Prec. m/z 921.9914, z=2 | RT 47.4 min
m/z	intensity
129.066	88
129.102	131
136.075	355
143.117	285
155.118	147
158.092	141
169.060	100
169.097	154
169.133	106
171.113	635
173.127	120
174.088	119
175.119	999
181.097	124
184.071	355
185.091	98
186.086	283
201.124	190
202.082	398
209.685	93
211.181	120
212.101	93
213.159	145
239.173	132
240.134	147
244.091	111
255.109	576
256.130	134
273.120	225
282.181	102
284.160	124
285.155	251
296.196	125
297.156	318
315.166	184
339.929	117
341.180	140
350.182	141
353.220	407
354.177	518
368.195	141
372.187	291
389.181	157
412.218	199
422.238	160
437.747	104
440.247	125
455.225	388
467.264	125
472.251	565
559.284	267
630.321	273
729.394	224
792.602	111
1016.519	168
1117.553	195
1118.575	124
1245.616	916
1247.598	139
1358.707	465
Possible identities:
1. VANSIIGATC[+71.0371]LVASPAER [75%]
Measured neutral mass: 1841.968 Da
Marked peaks: internal GA 129.07; a2 143.12; y1-NH3 158.09; internal PA 169.10; b2 171.11; internal SI-CO 173.13; internal NS-CO 174.09; y1 175.12; internal NS-H2O 184.07; internal SP 185.09; internal AN 186.09; internal SI 201.12; internal NS 202.08; internal LV 213.16; internal ANS-H2O 255.11; internal ASP 256.13; internal ANS 273.12; b3 285.16; internal NSI-H2O 297.16; internal NSI 315.17; b4-H2O 354.18; b4 372.19; y4-NH3 455.23; b5-H2O 467.26; y4 472.25; y5 559.28; y6 630.32; y7 729.39; y9 1016.52; y12 1245.62; y13 1358.71

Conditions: Digestion of the proteins employed trypsin. Fragment ions were generated by HCD.